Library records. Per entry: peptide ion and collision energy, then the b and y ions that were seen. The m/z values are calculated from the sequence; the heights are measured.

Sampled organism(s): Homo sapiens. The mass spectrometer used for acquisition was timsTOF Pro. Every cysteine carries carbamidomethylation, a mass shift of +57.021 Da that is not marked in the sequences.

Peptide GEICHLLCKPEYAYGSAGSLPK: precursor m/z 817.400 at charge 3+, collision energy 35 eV
- [244.166,1000] [y2]
- [300.155,487] [b3]
- [357.250,567] [y3]
- [460.186,365] [b4]
- [501.303,311] [y5]
- [572.340,615] [y6]
- [597.245,88] [b5]
- [604.799,493] [b10^2+]
- [621.804,277] [y12^2+]
- [659.372,257] [y7]
- [669.321,736] [b11^2+]
- [670.330,858] [y13^2+]
- [710.329,432] [b6]
- [716.394,453] [y8]
- [786.371,507] [b13^2+]
- [814.393,514] [y15^2+]
- [823.413,142] [b7]
- [870.935,595] [y16^2+]
- [879.457,338] [y9]
- [927.477,399] [y17^2+]
- [939.929,182] [b16^2+]
- [950.494,804] [y10]
- [983.444,331] [b8]
- [996.006,507] [y18^2+]
- [1047.475,439] [b19^2+]
- [1076.022,432] [y19^2+]
- [1104.017,953] [b20^2+]
- [1111.539,351] [b9]
- [1113.557,203] [y11]
- [1242.600,74] [y12]
- [1339.653,527] [y13]

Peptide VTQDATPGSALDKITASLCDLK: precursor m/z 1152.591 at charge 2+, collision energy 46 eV
- [260.197,560] [y2]
- [375.224,1000] [y3]
- [515.246,690] [b5]
- [616.294,590] [b6]
- [735.371,580] [y6]
- [770.368,1000] [b8]
- [907.455,240] [y8]
- [1020.539,590] [y9]
- [1148.634,210] [y10]
- [1156.548,130] [b12]
- [1376.745,250] [y12]

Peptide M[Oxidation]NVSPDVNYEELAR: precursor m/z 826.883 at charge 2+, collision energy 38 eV
- [262.086,418] [b2]
- [359.240,283] [y3]
- [361.154,1000] [b3]
- [448.186,619] [b4]
- [488.283,115] [y4]
- [617.325,324] [y5]
- [660.266,160] [b6]
- [759.334,164] [b7]
- [780.389,201] [y6]
- [894.432,246] [y7]
- [993.500,258] [y8]
- [1036.440,94] [b9]
- [1108.527,107] [y9]
- [1205.580,271] [y10]
- [1292.612,381] [y11]
- [1391.680,107] [y12]

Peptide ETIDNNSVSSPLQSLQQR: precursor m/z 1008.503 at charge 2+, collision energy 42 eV
- [303.178,513] [y2]
- [344.182,96] [b3]
- [431.236,426] [y3]
- [459.209,400] [b4]
- [544.320,722] [y4]
- [573.251,583] [b5]
- [631.352,843] [y5]
- [687.294,1000] [b6]
- [759.411,496] [y6]
- [774.326,548] [b7]
- [872.495,426] [y7]
- [873.395,365] [b8]
- [960.427,200] [b9]
- [969.548,661] [y8]
- [1047.459,374] [b10]
- [1056.580,383] [y9]
- [1143.612,669] [y10]
- [1242.680,391] [y11]
- [1257.596,200] [b12]
- [1329.712,96] [y12]
- [1385.654,426] [b13]
- [1443.755,235] [y13]
- [1557.798,183] [y14]

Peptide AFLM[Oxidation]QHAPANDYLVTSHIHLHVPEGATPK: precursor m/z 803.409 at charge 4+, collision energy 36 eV
- [219.113,731] [b2]
- [237.140,75] [y5^2+]
- [244.166,388] [y2]
- [332.197,358] [b3]
- [345.213,194] [y3]
- [350.187,500] [y7^2+]
- [399.721,709] [y8^2+]
- [408.197,470] [b7^2+]
- [416.250,485] [y4]
- [468.251,455] [y9^2+]
- [473.272,313] [y5]
- [479.232,478] [b4]
- [492.242,448] [b9^2+]
- [524.793,299] [y10^2+]
- [549.263,515] [b10^2+]
- [593.322,463] [y11^2+]
- [602.314,358] [y6]
- [606.777,1000] [b11^2+]
- [607.291,492] [b5]
- [649.864,410] [y12^2+]
- [688.309,537] [b12^2+]
- [699.367,582] [y7]
- [718.394,194] [y13^2+]
- [744.350,351] [b6]
- [744.851,373] [b13^2+]
- [761.910,575] [y14^2+]
- [798.436,299] [y8]
- [812.434,612] [y15^2+]
- [815.387,187] [b7]
- [844.909,284] [b15^2+]
- [861.968,388] [y16^2+]
- [912.440,194] [b8]
- [918.510,657] [y17^2+]
- [935.495,612] [y9]
- [1000.042,500] [y18^2+]
- [1057.555,261] [y19^2+]
- [1097.520,179] [b10]
- [1114.577,187] [y20^2+]
- [1150.095,343] [y21^2+]
- [1185.637,209] [y11]
- [1198.621,291] [y22^2+]
- [1212.547,82] [b11]
- [1256.631,269] [b22^2+]
- [1298.722,209] [y12]
- [1375.610,328] [b12]

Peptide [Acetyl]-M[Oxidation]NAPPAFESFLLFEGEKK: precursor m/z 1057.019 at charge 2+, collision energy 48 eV
- [190.053,511] [b1]
- [275.208,324] [y2]
- [304.096,463] [b2]
- [375.133,1000] [b3]
- [461.272,330] [y4]
- [472.186,53] [b4]
- [569.239,330] [b5]
- [590.314,202] [y5]
- [640.276,351] [b6]
- [737.383,170] [y6]
- [787.344,255] [b7]
- [850.467,431] [y7]
- [916.387,181] [b8]
- [963.551,239] [y8]
- [1110.619,319] [y9]
- [1326.694,53] [y11]
- [1473.762,197] [y12]

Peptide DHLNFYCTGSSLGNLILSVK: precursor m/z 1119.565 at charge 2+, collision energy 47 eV
- [253.093,1000] [b2]
- [333.213,988] [y3]
- [366.177,829] [b3]
- [446.297,549] [y4]
- [627.289,451] [b5]
- [950.383,281] [b7]
- [1051.430,573] [b8]
- [1187.699,792] [y12]
- [1288.747,122] [y13]